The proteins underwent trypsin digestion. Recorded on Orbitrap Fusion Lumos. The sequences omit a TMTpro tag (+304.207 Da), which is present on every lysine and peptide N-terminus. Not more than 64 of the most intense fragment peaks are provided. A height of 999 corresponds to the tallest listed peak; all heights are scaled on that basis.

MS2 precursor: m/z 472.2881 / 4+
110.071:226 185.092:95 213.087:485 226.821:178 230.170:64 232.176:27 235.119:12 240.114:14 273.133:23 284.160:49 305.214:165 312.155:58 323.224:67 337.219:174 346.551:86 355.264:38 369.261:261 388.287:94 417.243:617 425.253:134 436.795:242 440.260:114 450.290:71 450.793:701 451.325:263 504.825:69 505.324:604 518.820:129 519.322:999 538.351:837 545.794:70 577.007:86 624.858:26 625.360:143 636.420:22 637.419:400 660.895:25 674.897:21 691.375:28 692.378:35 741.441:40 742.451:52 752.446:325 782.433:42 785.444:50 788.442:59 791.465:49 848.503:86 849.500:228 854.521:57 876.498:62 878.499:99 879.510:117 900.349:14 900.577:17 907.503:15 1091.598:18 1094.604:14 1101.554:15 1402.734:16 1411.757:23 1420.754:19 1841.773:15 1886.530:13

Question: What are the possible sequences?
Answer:
1. KYHPDVSK, probability 99%

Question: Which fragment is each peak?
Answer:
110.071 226 imm. H
185.092 95 int PD-CO
213.087 485 int PD
226.821 178 unknown
230.170 64 unknown
232.176 27 unknown
235.119 12 int HP
240.114 14 unknown
273.133 23 unknown
284.160 49 unknown
305.214 165 intact tag
312.155 58 int PDV
323.224 67 unknown
337.219 174 unknown
346.551 86 b3(3+)
355.264 38 unknown
369.261 261 b1(2+)
388.287 94 unknown
417.243 617 b5(3+)
425.253 134 y5(2+)
436.795 242 unknown
440.260 114 unknown
450.290 71 unknown
450.793 701 b2(2+)
451.325 263 unknown
504.825 69 unknown
505.324 604 unknown
518.820 129 unknown
519.322 999 b3(2+)
538.351 837 y2
545.794 70 unknown
577.007 86 unknown
624.858 26 unknown
625.360 143 b5(2+)
636.420 22 unknown
637.419 400 y3
660.895 25 unknown
674.897 21 b6(2+)
691.375 28 unknown
692.378 35 unknown
741.441 40 unknown
742.451 52 unknown
752.446 325 y4
782.433 42 unknown
785.444 50 unknown
788.442 59 unknown
791.465 49 unknown
848.503 86 unknown
849.500 228 y5
854.521 57 unknown
876.498 62 unknown
878.499 99 unknown
879.510 117 unknown
900.349 14 unknown
900.577 17 b2
907.503 15 unknown
1091.598 18 unknown
1094.604 14 unknown
1101.554 15 unknown
1402.734 16 unknown
1411.757 23 unknown
1420.754 19 unknown
1841.773 15 unknown
1886.530 13 unknown

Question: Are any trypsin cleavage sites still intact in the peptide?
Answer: 1 skipped, after K1.

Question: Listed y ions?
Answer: y2, y3, y4 and y5.